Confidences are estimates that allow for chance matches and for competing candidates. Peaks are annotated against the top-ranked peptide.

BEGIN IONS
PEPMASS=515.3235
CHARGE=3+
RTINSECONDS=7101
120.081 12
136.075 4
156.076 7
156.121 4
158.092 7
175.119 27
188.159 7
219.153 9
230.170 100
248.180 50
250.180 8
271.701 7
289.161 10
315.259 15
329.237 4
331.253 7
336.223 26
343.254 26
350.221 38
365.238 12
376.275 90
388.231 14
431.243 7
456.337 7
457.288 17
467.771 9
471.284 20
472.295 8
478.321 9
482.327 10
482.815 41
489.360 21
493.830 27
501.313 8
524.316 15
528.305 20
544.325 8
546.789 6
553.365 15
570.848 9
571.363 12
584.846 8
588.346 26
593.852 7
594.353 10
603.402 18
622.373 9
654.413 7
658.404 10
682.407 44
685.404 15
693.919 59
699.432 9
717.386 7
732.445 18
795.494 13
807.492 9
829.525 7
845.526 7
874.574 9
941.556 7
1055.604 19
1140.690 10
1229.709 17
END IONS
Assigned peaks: y1 +K[TMT6plex] = 376.275, y2 +I = 489.360, y3 +N = 603.402, y4 +E = 732.445, y5 +I = 845.526, b1 +[TMT6plex]-L = 343.254, b2 2+ +R = 250.180, b4 +AE = 699.432, b4 2+ = 350.221, b6 +IE = 941.556, b6 2+ = 471.284, b7 +N = 1055.604, b7 2+ = 528.305, b8 2+ +I = 584.846, b2-NH3 = 482.327, b3-NH3 = 553.365, b4-NH3 = 682.407, b5-NH3 = 795.494, a1 = 315.259, intact tag = 230.170
Peptide call: [TMT6plex]-LRAEIENIK[TMT6plex] (99%)
Precursor error: -0.8 ppm | Bonds covered: 7 of 8 | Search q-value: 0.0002 | Species: Homo sapiens | Neutral mass: 1542.949 Da | Order not fixed by the main ion series: A3-E4

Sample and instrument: Origin (species): Homo sapiens. The sample: material: lung tissue; clinical group: never-smoker lung adenocarcinoma without EGFR or ALK alteration; extract: tryptic peptides, high-pH reversed-phase fraction, global proteome; fraction: 3. The protease here was trypsin. Spectra were acquired by HCD fragmentation; the instrument was Q Exactive.